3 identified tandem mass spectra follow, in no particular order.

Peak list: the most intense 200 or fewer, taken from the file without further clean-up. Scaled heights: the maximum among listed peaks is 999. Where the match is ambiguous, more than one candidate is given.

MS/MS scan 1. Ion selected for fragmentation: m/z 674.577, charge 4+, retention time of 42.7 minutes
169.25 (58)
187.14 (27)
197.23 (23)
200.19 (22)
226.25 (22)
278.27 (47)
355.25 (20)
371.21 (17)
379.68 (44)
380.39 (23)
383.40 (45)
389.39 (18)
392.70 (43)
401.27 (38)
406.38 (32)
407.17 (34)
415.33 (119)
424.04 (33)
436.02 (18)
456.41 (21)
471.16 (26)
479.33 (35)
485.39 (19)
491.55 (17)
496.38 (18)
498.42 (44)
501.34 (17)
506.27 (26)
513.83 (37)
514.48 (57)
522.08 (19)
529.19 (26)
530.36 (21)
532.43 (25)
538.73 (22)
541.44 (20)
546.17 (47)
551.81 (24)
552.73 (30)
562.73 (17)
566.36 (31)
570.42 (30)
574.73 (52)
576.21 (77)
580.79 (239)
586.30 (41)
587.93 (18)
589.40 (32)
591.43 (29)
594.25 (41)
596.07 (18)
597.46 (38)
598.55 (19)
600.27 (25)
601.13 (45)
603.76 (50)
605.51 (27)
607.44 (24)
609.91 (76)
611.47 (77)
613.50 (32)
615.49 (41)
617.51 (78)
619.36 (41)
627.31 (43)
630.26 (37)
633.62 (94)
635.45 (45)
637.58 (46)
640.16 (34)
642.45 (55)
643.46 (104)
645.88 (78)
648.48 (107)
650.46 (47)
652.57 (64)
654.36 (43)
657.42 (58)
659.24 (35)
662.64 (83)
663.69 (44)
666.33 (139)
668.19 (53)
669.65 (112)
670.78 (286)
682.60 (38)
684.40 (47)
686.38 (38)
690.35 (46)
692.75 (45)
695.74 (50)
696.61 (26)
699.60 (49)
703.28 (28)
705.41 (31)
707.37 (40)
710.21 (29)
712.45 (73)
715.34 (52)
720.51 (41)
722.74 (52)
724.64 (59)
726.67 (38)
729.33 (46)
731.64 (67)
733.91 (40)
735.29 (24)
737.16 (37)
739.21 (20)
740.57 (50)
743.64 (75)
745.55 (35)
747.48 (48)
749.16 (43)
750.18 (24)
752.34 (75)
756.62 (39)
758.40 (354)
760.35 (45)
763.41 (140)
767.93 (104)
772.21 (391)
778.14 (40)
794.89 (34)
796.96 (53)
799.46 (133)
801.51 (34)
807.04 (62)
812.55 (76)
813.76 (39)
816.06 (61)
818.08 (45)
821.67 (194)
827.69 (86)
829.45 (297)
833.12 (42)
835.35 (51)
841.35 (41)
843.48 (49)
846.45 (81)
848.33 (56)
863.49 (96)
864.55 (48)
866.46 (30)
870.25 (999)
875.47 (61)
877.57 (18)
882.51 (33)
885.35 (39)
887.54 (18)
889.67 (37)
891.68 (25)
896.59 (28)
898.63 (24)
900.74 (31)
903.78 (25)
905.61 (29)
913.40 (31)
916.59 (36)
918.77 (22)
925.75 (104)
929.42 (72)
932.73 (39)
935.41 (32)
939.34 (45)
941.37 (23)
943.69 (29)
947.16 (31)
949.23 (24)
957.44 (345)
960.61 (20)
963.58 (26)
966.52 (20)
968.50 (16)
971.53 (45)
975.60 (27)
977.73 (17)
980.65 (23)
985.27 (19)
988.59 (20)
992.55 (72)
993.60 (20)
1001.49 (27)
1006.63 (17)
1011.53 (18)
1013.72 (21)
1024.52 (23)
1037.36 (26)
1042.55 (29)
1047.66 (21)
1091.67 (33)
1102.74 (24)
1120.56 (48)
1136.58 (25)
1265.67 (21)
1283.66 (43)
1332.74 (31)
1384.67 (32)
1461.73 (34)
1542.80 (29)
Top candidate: LREDEN[Deamidated]AQPVGTTYQKTDAAVEMK (confident)
Matched intensity: 34%; Cleavages seen: 14 of 23
Assigned peaks: [(278.27, "y2"), (407.17, "y3"), (506.27, "y4"), (648.48, "y6"), (763.41, "y7"), (992.55, "y9"), (1120.56, "y10"), (1283.66, "y11"), (1542.80, "y14"), (772.21, "y14²⁺"), (821.67, "y15²⁺"), (870.25, "y16²⁺"), (580.79, "y16³⁺"), (643.46, "b5"), (758.40, "b6"), (829.45, "b7"), (415.33, "b7²⁺"), (957.44, "b8"), (846.45, "y8-H2O"), (925.75, "y17-NH3²⁺"), (993.60, "y9 iso1")]

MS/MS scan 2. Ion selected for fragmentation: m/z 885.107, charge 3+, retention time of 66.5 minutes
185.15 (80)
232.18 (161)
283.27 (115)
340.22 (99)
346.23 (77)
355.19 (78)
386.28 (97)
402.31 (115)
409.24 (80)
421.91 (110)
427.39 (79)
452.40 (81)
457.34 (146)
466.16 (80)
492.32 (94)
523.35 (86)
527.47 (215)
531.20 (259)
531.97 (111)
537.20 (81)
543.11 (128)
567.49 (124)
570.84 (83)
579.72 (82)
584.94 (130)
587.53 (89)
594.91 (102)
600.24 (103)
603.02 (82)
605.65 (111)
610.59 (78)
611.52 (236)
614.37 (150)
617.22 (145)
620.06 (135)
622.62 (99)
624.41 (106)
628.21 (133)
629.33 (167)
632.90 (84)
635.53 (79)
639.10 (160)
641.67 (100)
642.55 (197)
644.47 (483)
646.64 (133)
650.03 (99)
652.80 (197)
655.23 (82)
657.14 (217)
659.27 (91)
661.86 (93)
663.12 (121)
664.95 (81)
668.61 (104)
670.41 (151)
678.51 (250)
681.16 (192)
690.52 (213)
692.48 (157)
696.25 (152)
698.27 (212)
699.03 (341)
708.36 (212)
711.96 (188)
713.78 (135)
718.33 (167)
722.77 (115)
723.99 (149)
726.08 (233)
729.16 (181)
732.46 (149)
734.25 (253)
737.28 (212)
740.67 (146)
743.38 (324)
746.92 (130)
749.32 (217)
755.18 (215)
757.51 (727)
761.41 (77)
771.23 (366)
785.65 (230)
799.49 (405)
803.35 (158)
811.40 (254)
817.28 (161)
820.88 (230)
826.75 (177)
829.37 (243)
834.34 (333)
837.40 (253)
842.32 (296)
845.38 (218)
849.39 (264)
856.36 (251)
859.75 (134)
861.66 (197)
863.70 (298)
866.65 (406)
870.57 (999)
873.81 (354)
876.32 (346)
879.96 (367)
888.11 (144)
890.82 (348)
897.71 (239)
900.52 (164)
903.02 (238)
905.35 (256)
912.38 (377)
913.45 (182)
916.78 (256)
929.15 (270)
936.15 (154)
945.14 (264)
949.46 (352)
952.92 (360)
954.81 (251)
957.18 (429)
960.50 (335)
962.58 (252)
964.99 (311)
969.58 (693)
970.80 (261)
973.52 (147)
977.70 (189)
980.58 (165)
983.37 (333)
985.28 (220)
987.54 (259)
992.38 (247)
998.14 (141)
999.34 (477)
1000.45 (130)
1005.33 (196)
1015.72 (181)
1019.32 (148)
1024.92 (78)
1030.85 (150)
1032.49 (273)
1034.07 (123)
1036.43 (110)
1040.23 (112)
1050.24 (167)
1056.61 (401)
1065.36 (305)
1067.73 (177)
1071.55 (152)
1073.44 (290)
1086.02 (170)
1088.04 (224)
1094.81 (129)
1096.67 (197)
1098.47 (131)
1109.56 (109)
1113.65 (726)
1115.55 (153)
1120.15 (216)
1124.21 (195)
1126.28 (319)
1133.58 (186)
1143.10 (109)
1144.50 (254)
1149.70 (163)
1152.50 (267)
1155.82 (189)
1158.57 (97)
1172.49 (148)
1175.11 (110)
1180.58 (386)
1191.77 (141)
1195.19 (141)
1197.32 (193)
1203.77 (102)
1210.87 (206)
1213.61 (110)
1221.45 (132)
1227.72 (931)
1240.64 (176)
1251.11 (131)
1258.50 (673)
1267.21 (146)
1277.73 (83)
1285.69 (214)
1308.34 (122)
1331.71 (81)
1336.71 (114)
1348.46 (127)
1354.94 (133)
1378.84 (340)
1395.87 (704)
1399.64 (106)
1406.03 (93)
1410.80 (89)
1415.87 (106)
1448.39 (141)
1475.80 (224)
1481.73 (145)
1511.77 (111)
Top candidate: C[Carbamidomethyl]VGPEVEAAC[Carbamidomethyl]ANPANGSVILLENLR (confident)
Matched intensity: 22%; Cleavages seen: 14 of 24
Assigned peaks: [(402.31, "y3"), (531.20, "y4"), (644.47, "y5"), (757.51, "y6"), (870.57, "y7"), (969.58, "y8"), (1056.61, "y9"), (1113.65, "y10"), (1227.72, "y11"), (650.03, "y12²⁺"), (1395.87, "y13"), (842.32, "b8"), (1073.44, "b10"), (1144.50, "b11"), (1258.50, "b12"), (678.51, "b13²⁺"), (713.78, "b14²⁺"), (799.49, "b16²⁺"), (1096.67, "y10-NH3"), (771.23, "b15²⁺ or b7")]

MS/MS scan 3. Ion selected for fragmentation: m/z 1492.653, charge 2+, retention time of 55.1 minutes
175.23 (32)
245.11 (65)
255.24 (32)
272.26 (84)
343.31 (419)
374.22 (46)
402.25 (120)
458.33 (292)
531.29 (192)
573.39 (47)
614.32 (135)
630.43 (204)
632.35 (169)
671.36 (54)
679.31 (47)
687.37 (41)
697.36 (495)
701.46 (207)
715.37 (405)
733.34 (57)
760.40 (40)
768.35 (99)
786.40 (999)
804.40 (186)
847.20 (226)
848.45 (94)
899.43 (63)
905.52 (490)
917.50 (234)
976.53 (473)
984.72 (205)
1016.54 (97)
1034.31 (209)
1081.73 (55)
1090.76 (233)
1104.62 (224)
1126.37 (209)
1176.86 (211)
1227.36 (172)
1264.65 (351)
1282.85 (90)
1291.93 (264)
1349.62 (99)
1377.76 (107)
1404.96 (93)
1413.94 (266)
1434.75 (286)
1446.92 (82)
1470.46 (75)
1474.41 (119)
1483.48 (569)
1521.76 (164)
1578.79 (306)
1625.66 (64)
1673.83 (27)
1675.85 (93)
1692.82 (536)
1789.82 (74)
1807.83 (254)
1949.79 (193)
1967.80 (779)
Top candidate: M[Oxidation]ADEEIAALVVDN[Deamidated]GSGMC[Carbamidomethyl]KAGFAGDDAPR (probable)
Matched intensity: 39%; Cleavages seen: 12 of 28
Assigned peaks: [(175.23, "y1"), (272.26, "y2"), (343.31, "y3"), (458.33, "y4"), (573.39, "y5"), (630.43, "y6"), (701.46, "y7"), (848.45, "y8"), (905.52, "y9"), (976.53, "y10"), (1104.62, "y11"), (1264.65, "y12"), (255.24, "y2-NH3"), (1377.76, "y13-H2O"), (1434.75, "y14-H2O"), (1521.76, "y15-H2O"), (1578.79, "y16-H2O"), (687.37, "b6-H2O"), (1692.82, "a17"), (1483.48, "p-H2O²⁺")]

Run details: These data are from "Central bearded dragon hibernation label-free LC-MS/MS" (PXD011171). The origin of the sample is Pogona vitticeps. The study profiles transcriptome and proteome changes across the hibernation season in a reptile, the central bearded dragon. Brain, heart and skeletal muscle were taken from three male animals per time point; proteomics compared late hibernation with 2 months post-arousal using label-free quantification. Tissue homogenized in RIPA buffer with protease inhibitors, trypsin digestion, nanoLC C18 60 min gradient, Orbitrap Fusion Lumos positive DDA, HCD with ion-trap MS2, label-free quantification, Mascot search. The proteins had been digested by trypsin. Measured on Orbitrap Fusion Lumos. Low-resolution MS/MS; allow 0.5 m/z on fragment masses.